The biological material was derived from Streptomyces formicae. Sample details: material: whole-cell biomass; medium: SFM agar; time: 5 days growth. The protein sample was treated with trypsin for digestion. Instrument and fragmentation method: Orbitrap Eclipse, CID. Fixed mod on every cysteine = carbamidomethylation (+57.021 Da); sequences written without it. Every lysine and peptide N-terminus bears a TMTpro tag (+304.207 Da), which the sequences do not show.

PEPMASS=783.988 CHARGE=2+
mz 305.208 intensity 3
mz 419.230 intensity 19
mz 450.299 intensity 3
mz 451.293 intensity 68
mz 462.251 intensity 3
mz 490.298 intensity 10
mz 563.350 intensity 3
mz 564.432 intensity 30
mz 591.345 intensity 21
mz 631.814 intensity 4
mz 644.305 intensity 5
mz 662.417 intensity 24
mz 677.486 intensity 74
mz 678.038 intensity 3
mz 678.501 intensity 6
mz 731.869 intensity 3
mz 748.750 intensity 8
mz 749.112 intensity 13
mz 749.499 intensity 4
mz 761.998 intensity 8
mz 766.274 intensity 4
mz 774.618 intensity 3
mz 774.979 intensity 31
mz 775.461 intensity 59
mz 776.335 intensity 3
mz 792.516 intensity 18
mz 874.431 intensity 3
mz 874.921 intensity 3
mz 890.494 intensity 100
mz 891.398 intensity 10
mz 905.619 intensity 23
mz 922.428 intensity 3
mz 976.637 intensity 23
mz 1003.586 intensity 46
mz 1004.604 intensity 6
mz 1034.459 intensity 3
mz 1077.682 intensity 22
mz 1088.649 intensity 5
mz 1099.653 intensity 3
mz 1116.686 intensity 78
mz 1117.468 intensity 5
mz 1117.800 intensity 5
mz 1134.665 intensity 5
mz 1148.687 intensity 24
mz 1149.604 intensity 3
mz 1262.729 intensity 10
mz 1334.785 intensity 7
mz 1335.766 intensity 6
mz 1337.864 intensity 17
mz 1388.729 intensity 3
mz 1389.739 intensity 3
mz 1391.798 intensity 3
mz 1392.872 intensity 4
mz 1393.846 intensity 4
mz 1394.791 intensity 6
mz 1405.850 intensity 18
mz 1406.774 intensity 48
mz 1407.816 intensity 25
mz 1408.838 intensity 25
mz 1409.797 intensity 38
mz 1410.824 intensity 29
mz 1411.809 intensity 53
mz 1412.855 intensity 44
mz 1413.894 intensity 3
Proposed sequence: NATALDLIK (prob. 0.99)
Modified residues: only the fixed ones; Cleavages seen: 7 of 8; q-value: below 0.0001; Source protein: SIMPL domain-containing protein (KY5_1973c, A0A291Q5H4); Position in protein: 57-65; Taxon: Streptomyces formicae; Neutral mass: 1565.961 Da
Fragment ions: 890.494 is b6, 1116.686 is b8, 677.486 is y3, 775.461 is b5, 1003.586 is b7, 774.979 is prec-H2O++, 905.619 is y5, 976.637 is y6, 1077.682 is y7, 591.345 is b3, 792.516 is y4, 490.298 is b2, 678.501 is y3 M+1, 1004.604 is b7 M+1, 563.350 is a3, 1099.653 is b8-NH3